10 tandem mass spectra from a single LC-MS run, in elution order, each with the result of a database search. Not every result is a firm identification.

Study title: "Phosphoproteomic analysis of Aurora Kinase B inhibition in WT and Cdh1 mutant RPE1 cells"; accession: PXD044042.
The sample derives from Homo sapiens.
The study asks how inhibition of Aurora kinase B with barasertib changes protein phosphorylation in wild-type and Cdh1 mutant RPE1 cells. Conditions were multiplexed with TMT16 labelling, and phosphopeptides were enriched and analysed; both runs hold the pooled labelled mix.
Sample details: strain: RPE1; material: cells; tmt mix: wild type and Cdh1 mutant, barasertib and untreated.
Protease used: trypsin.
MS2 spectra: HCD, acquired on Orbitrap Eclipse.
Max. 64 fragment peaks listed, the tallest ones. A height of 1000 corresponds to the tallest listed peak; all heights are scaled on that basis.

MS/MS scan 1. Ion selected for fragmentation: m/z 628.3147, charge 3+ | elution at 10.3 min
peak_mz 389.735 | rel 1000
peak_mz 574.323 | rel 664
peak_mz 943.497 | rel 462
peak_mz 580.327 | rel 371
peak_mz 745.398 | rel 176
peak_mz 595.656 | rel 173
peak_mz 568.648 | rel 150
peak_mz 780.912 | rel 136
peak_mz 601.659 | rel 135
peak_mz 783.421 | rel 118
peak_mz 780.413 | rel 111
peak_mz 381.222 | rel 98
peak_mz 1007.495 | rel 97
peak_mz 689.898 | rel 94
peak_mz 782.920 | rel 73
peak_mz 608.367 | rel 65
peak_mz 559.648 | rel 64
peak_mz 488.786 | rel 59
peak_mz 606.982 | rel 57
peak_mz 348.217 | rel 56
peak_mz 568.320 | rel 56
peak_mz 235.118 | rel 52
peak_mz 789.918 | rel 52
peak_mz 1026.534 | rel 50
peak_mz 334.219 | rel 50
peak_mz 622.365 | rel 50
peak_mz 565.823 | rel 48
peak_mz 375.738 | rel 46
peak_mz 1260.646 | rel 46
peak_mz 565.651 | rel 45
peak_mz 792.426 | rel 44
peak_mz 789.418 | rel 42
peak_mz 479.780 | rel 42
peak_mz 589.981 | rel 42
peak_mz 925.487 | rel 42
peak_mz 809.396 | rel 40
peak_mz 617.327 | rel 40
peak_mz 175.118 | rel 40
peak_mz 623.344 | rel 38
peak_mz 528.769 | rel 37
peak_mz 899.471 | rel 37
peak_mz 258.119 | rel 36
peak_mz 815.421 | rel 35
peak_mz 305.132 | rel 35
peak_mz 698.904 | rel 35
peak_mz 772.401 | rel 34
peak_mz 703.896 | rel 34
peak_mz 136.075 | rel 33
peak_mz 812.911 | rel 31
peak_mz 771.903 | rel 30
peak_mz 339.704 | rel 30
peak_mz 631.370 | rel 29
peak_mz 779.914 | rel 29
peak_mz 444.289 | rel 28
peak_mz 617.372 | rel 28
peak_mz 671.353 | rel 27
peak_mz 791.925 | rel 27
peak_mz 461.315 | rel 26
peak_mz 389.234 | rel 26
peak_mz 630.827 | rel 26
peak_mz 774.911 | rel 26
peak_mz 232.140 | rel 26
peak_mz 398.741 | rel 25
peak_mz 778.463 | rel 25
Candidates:
1) [TMTpro]-RPHT[Phospho]PTPGIYM[Oxidation]GR	near certain
Peak identities:
136.075 imm(Y)
175.118 y1
232.140 y2
339.704 b3-17^2+
348.217 b3^2+
389.735 b4-98^2+
461.315 b1
488.786 b6-98^2+
528.769 b6-18^2+
565.823 b8-98^2+
595.656 precursor-98^3+
606.982 precursor-64^3+
622.365 b9-98^2+
671.353 b9^2+
703.896 b10-98^2+
745.398 y7-64
778.463 b4-98
809.396 y7
943.497 y9-64
1007.495 y9

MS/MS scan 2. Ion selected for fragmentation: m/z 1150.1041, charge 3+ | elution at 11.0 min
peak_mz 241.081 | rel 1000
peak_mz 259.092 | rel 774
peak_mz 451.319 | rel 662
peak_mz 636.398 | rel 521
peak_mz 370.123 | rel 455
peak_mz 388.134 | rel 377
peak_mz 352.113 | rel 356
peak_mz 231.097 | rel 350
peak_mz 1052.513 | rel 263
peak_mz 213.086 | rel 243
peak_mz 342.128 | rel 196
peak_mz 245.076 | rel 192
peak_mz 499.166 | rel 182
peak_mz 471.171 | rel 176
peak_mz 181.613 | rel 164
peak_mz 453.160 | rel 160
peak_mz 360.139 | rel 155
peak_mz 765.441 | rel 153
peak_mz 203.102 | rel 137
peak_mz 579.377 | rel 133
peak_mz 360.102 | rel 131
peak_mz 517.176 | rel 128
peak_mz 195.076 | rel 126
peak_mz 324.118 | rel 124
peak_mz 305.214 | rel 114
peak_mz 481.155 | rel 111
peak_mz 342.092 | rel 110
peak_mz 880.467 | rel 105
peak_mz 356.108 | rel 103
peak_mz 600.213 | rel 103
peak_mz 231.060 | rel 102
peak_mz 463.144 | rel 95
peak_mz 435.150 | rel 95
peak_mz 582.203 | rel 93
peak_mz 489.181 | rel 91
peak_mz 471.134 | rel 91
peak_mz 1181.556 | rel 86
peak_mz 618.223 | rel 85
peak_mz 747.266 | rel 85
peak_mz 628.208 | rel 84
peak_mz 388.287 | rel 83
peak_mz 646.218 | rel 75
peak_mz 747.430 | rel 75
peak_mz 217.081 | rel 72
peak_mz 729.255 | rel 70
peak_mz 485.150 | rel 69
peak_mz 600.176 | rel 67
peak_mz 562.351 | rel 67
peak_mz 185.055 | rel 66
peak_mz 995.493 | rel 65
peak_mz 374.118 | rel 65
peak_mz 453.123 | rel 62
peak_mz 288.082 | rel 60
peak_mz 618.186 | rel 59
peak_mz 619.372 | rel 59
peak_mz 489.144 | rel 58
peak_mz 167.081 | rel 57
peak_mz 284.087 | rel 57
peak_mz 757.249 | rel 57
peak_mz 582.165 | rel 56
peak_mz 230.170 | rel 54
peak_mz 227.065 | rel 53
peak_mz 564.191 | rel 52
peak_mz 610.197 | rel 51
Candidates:
1) TEEEEEEEEEEEEDDEEEEGDDEGQK[TMTpro]	near certain
Peak identities:
203.102 a2
213.086 b2-18
231.097 b2
288.082 GDD internal
305.214 cleaved tag
342.092 EDD-18 internal
342.128 b3-18
356.108 EED-18 internal
360.102 EDD internal
360.139 b3
370.123 EEE-18 internal
374.118 EED internal
388.134 EEE internal
451.319 y1
471.171 b4-18
489.144 EEDD internal
489.181 b4
517.176 EEEE internal
562.351 y2-17
579.377 y2
600.213 b5-18
618.223 b5
619.372 y3-17
636.398 y3
729.255 b6-18
747.266 b6
747.430 y4-18
765.441 y4
880.467 y5
995.493 y6
1052.513 y7
1181.556 y8

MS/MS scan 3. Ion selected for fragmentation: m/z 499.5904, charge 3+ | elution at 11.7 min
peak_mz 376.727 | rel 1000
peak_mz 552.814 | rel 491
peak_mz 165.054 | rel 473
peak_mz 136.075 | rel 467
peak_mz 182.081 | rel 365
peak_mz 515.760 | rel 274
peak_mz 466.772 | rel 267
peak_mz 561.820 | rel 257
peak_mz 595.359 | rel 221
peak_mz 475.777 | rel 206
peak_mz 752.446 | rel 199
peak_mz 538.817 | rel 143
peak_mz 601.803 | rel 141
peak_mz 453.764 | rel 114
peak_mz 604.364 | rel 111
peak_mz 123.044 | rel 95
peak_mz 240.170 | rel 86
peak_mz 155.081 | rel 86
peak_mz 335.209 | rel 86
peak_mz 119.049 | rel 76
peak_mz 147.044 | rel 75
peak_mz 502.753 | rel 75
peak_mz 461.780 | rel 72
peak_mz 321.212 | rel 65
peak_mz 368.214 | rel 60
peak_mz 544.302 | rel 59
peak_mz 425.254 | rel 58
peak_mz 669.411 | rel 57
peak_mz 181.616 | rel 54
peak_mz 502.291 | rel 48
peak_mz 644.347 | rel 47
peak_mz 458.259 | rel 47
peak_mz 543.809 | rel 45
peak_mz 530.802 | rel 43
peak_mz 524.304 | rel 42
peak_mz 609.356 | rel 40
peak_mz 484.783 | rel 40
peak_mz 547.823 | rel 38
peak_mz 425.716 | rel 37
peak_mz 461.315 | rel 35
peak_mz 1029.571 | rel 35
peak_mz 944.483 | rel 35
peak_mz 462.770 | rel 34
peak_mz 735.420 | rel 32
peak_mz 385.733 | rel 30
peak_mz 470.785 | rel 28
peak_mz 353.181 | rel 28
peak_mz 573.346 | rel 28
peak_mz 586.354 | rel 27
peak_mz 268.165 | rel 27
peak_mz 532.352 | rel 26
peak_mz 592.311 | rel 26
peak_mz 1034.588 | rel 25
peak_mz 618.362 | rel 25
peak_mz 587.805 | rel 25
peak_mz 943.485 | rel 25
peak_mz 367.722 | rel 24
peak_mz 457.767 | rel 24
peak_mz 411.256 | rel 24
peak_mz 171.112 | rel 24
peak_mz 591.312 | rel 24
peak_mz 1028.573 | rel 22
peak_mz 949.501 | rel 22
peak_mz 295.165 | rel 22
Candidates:
1) [TMTpro]-RAHT[Phospho]PTPGIY	near certain
Peak identities:
136.075 imm(Y)
155.081 PG internal
171.112 GI internal
182.081 y1
268.165 PGI internal
295.165 y2
335.209 b3^2+
353.181 PTPG internal
376.727 b4-98^2+
425.254 b5-98^2+
425.716 b4^2+
461.315 b1
475.777 b6-98^2+
515.760 b6-18^2+
524.304 b7-98^2+
532.352 b2
552.814 b8-98^2+
601.803 b8^2+
609.356 b9-98^2+
669.411 b3
752.446 b4-98

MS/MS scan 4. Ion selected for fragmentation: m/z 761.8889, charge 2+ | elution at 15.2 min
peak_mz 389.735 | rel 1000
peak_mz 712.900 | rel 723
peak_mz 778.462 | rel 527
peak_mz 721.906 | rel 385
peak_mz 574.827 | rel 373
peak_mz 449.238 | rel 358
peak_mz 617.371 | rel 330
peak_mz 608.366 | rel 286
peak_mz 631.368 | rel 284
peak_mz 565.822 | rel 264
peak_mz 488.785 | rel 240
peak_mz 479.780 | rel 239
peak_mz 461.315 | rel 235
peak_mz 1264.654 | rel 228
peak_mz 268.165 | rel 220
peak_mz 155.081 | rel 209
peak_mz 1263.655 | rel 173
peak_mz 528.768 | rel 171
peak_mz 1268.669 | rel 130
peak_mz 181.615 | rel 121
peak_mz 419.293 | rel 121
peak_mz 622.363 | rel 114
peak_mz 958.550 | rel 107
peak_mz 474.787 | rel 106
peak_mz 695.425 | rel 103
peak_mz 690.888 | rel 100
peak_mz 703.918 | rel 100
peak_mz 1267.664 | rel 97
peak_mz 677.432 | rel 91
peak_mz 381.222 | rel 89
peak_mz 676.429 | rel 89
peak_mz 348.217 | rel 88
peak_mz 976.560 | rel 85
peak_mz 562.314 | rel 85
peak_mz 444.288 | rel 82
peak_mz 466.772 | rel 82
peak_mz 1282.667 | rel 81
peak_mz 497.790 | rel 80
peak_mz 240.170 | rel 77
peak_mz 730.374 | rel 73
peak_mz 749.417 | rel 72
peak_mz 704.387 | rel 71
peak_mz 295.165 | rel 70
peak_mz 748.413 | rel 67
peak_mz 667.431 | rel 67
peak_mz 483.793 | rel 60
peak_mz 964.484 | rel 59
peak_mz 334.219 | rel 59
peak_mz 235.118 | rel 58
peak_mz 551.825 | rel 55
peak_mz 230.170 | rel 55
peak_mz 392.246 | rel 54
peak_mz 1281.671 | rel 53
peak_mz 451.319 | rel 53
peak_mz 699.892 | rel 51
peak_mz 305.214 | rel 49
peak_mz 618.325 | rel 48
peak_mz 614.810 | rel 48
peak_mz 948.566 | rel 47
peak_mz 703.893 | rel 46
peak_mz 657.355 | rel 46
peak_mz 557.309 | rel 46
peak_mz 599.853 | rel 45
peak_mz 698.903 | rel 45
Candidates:
1) [TMTpro]-RPHT[Phospho]PTPGIY	near certain
Peak identities:
268.165 PGI internal
295.165 y2
305.214 cleaved tag
449.238 y4
461.315 b1
488.785 b6-98^2+
528.768 b6-18^2+
565.822 b8-98^2+
614.810 b8^2+
622.363 b9-98^2+
667.431 a3
695.425 b3
712.900 precursor-98^2+
730.374 y7-98
778.462 b4-98
964.484 y9-98
976.560 b6-98

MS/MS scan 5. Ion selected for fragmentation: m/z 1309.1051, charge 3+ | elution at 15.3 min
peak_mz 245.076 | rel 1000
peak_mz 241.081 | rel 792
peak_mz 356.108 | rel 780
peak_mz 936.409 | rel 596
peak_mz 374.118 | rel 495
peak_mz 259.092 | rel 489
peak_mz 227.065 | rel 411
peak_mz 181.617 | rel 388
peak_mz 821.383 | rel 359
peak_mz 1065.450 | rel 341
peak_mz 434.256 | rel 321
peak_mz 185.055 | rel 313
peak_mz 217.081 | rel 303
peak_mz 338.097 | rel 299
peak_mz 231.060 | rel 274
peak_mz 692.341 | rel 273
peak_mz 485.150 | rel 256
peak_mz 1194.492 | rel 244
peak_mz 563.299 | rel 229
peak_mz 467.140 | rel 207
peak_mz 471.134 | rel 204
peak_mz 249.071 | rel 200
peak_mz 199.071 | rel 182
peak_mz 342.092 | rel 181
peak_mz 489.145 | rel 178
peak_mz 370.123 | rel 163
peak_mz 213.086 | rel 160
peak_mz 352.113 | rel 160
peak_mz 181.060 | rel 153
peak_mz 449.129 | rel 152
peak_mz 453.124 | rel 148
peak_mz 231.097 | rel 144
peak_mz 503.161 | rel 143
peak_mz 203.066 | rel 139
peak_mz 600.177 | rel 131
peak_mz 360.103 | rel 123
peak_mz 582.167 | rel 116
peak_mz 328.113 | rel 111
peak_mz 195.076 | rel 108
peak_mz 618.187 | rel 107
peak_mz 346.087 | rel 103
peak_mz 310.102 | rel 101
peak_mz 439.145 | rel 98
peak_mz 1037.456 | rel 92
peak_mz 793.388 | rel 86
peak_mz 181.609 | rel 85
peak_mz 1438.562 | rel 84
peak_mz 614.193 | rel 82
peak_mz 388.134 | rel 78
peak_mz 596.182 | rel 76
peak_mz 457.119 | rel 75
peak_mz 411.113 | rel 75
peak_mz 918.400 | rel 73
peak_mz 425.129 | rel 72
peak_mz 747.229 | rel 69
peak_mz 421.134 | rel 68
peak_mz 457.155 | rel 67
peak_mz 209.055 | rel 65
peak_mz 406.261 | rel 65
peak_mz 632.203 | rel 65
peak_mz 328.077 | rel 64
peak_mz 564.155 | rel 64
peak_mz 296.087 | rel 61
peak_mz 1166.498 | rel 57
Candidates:
1) [TMTpro]-EEEEDEEDEEDEEEEEDEEDEDEEEDDDD	very likely
Peak identities:
231.060 y2-18
249.071 y2
342.092 DED-18 internal
346.087 y3-18
356.108 EED-18 internal
360.103 DED internal
370.123 EEE-18 internal
374.118 EED internal
388.134 EEE internal
406.261 a1
434.256 b1
489.145 DEED internal
503.161 EEED internal
563.299 b2
692.341 b3
793.388 a4
821.383 b4
918.400 b5-18
936.409 b5
1037.456 a6
1065.450 b6
1166.498 a7
1194.492 b7
1438.562 b9

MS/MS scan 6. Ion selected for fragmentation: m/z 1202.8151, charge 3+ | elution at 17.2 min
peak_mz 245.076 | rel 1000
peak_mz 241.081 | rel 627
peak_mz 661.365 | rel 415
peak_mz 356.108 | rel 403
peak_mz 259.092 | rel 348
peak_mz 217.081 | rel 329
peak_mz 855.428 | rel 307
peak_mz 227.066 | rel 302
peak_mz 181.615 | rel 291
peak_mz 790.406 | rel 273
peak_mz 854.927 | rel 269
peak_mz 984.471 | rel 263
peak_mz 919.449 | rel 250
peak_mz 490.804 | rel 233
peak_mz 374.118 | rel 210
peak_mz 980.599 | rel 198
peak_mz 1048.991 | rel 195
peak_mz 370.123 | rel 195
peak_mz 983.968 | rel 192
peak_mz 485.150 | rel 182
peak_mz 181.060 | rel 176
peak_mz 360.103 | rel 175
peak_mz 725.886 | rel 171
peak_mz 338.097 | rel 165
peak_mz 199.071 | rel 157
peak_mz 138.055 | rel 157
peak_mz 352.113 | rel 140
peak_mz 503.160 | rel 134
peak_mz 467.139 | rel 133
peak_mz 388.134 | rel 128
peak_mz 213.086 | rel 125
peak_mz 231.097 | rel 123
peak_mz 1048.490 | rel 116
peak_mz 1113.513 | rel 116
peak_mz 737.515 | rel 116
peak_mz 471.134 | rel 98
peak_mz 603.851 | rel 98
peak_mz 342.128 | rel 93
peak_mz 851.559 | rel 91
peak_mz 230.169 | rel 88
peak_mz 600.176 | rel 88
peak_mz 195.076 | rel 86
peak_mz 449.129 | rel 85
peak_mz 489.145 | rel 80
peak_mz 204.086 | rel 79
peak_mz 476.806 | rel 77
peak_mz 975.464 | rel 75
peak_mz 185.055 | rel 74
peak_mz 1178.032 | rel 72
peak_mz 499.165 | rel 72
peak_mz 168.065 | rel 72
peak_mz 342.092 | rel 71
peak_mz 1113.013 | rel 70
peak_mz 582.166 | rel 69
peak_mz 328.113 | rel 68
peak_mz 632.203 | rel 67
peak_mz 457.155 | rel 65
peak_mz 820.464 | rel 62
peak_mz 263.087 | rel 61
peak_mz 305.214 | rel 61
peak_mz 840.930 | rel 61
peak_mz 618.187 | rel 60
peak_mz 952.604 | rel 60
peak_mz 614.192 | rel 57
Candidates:
1) [TMTpro]-K[TMTpro]NEPEDEEEEEEEEDEDEEEEDED	near certain
Peak identities:
245.076 y2-18
263.087 y2
305.214 cleaved tag
342.128 PED internal
356.108 EDE-18 internal
360.103 y3-18
370.123 EEE-18 internal
374.118 EDE internal
388.134 EEE internal
489.145 y4-18
490.804 b3^2+
503.160 EDEE internal
603.851 b5^2+
618.187 y5-18
661.365 b6^2+
725.886 b7^2+
737.515 b1
790.406 b8^2+
851.559 b2
854.927 b9^2+
855.428 b9^2+ isotope
919.449 b10^2+
952.604 a3
975.464 b11-17^2+
980.599 b3
983.968 b11^2+
984.471 b11^2+ isotope
1048.490 b12^2+
1048.991 b12^2+ isotope
1113.013 b13^2+
1113.513 b13^2+ isotope

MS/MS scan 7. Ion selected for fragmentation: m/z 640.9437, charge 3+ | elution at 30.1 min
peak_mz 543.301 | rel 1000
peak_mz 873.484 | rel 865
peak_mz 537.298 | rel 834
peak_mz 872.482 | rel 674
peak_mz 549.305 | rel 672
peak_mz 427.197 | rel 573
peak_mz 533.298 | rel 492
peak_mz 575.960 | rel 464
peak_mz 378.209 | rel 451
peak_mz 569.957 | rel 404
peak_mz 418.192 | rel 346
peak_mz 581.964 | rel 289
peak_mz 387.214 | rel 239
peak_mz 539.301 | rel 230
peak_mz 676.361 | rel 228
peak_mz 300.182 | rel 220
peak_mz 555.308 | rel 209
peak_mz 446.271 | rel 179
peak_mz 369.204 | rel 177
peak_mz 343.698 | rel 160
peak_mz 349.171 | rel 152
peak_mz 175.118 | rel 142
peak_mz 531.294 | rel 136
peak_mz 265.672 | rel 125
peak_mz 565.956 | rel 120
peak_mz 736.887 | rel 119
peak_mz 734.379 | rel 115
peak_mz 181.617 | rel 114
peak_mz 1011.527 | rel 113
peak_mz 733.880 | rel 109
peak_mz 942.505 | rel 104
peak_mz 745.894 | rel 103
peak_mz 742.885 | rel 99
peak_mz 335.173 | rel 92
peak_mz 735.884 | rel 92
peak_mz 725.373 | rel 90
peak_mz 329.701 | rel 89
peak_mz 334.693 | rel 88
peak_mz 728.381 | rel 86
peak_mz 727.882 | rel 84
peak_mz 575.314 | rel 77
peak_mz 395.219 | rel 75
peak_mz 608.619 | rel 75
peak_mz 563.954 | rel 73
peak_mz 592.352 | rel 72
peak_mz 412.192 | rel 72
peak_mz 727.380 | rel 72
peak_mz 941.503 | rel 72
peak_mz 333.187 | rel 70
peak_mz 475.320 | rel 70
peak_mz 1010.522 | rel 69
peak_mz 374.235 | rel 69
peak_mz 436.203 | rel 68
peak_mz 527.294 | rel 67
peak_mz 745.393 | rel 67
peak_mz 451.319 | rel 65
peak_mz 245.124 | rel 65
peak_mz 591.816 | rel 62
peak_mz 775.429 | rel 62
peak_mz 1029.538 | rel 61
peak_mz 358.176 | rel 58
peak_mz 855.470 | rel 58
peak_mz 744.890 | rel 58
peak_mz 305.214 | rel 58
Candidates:
1) [TMTpro]-S[Phospho]RS[Phospho]SS[Phospho]PVTELASR	likely
2) [TMTpro]-S[Phospho]RSS[Phospho]S[Phospho]PVTELASR	long shot
The site of the modification is ambiguous.
Peak identities, assuming the first:
175.118 y1
245.124 y2-17
265.672 b2-98^2+
305.214 cleaved tag
333.187 y3
349.171 b3-98^2+
446.271 y4
575.314 y5
676.361 y6
775.429 y7
872.482 y8
941.503 y9-98

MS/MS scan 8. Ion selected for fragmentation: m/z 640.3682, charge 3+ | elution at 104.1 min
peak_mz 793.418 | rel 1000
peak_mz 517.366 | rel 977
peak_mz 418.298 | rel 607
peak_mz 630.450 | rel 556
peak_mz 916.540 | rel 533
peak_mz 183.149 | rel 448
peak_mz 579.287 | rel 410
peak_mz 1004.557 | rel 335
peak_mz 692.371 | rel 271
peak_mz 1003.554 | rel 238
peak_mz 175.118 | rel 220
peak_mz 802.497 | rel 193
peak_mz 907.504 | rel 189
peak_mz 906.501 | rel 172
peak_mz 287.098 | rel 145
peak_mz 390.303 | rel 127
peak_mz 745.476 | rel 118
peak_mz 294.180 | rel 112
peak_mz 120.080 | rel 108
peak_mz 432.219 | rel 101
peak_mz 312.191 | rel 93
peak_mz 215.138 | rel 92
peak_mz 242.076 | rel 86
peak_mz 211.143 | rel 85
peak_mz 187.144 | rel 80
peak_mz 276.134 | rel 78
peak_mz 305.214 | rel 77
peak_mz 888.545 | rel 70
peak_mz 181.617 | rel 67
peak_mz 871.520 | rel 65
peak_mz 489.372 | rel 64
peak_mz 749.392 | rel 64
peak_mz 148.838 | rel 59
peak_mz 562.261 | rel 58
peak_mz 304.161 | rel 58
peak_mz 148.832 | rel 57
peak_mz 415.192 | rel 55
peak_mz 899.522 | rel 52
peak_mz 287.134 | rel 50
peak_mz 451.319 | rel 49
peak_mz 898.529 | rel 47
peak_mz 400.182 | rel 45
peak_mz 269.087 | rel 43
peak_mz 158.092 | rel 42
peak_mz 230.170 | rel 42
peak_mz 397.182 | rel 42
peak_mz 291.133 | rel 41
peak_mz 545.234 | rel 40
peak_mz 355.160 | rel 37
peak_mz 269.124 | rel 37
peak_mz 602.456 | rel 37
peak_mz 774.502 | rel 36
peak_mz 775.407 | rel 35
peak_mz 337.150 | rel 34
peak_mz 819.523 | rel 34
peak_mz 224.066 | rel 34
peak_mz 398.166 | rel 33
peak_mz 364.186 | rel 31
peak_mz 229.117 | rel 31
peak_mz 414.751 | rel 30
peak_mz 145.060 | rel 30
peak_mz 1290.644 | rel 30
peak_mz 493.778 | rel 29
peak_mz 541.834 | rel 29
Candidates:
1) [TMTpro]-LVIN[Deamidated]GNPITIFQER	near certain
Peak identities:
120.080 imm(F)
158.092 y1-17
175.118 y1
183.149 PI-28 internal
187.144 IT-28 internal
211.143 PI internal
215.138 IT internal
229.117 IN[Deamidated] internal
269.124 GNP internal
276.134 FQ internal
287.098 N[Deamidated]GN internal
287.134 y2-17
294.180 PIT-18 internal
304.161 y2
305.214 cleaved tag
312.191 PIT internal
390.303 a1
400.182 IN[Deamidated]GN internal
415.192 y3-17
418.298 b1
432.219 y3
489.372 a2
517.366 b2
562.261 y4-17
579.287 y4
602.456 a3
630.450 b3
692.371 y5
745.476 b4
774.502 a5
775.407 y6-18
793.418 y6
802.497 b5
888.545 a6
898.529 b6-18
906.501 y7
907.504 y7 isotope
916.540 b6
1003.554 y8

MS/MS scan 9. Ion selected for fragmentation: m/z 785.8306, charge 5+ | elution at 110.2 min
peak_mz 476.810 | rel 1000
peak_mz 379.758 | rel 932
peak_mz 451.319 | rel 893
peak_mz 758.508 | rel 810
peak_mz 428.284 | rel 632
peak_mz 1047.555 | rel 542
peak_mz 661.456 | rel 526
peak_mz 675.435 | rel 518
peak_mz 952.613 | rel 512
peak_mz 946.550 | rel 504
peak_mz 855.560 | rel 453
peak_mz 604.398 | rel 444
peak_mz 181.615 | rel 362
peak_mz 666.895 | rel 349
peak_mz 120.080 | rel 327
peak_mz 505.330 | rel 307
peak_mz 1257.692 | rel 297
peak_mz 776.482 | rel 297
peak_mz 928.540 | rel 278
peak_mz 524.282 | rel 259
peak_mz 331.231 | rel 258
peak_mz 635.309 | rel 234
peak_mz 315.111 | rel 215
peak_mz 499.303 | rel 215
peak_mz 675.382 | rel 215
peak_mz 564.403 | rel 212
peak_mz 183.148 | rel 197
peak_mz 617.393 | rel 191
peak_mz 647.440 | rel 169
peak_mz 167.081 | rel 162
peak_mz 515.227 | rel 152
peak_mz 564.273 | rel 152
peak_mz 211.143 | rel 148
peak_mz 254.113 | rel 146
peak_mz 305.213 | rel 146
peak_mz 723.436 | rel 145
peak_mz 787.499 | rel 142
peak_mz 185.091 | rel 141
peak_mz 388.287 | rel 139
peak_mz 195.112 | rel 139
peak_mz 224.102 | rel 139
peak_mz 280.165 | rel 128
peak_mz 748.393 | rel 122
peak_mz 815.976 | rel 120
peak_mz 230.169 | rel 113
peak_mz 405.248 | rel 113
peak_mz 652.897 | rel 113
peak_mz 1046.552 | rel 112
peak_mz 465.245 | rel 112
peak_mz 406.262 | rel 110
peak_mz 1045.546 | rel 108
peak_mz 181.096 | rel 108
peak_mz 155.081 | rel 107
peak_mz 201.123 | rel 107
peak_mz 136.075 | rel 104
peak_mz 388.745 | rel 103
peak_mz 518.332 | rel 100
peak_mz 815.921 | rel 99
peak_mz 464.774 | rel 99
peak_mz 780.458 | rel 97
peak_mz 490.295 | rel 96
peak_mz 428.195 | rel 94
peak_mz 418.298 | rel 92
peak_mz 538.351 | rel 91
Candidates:
1) [TMTpro]-TVVATST[Phospho]PPPLINAQQASPGC[Carbamidomethyl]ISPSLPPPPLK[TMTpro] isolated at M+1	toss-up
2) [TMTpro]-TVVATS[Phospho]TPPPLINAQQASPGC[Carbamidomethyl]ISPSLPPPPLK[TMTpro] isolated at M+1	long shot
The site of the modification is ambiguous.
Peak identities, assuming the first:
155.081 PG internal
167.081 SP-18 internal
183.148 PL-28 internal
185.091 SP internal
195.112 PP internal
201.123 IS internal
211.143 PL internal
305.213 cleaved tag
315.111 PGC[Carbamidomethyl] internal
331.231 y3^2+
379.758 y4^2+
405.248 PPPL internal
406.262 b1
428.195 PGC[Carbamidomethyl]I internal
428.284 y5^2+
451.319 y1
476.810 y6^2+
505.330 b2
515.227 PGC[Carbamidomethyl]IS internal
518.332 PPPLI internal
564.403 y2
604.398 b3
647.440 a4
661.456 y3
675.435 b4
758.508 y4
776.482 b5
855.560 y5
946.550 b7-98
952.613 y6

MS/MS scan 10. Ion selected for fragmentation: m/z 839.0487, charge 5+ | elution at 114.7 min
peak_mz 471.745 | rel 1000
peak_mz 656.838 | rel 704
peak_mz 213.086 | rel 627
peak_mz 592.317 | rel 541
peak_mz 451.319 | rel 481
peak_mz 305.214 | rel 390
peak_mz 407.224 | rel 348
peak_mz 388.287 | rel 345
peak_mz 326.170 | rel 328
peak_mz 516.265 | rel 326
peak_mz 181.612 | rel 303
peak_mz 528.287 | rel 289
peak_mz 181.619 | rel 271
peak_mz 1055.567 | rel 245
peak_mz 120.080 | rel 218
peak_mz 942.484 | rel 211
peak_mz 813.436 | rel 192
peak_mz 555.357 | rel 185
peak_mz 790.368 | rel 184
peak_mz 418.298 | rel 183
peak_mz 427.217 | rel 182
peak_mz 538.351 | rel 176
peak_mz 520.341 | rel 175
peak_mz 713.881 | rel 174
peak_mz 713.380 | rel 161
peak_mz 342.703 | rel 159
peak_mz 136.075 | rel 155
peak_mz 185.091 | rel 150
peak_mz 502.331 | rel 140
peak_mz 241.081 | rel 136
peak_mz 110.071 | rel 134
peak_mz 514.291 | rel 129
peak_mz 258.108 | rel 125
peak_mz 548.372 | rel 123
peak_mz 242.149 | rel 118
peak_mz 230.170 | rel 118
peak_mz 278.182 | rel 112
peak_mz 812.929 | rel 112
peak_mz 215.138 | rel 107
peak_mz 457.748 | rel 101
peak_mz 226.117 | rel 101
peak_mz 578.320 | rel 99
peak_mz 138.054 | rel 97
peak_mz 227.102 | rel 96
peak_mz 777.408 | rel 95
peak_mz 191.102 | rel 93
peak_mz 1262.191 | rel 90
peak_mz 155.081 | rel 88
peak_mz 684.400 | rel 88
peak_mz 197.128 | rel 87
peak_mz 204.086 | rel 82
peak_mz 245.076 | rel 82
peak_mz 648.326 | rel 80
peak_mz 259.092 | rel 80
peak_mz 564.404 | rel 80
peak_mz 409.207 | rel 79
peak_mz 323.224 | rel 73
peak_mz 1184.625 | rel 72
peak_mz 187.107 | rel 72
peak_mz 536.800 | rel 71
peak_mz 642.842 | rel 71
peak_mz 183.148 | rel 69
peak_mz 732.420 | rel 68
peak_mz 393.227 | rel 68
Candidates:
1) [TMTpro]-LHEEEIQELQAQIQEQHVQIDVDVSK[TMTpro]PDLTA	very likely
Peak identities:
110.071 imm(H)
185.091 PD-28 internal
187.107 VS internal
191.102 y2
197.128 LT-18 internal
213.086 PD internal
215.138 LT internal
241.081 EE-18 internal
242.149 IQ internal
258.108 QE internal
259.092 EE internal
278.182 b2^2+
305.214 cleaved tag
326.170 PDL internal
342.703 b3^2+
407.224 b4^2+
418.298 b1
427.217 PDLT internal
471.745 b5^2+
502.331 SK[TMTpro]-18 internal
516.265 y5
520.341 SK[TMTpro] internal
528.287 b6^2+
555.357 b2
592.317 b7^2+
648.326 b8-17^2+
656.838 b8^2+
684.400 b3
713.380 b9^2+
713.881 b9^2+ isotope
732.420 SK[TMTpro]PD internal
777.408 b10^2+
812.929 b11^2+
813.436 b4
942.484 b5
1055.567 b6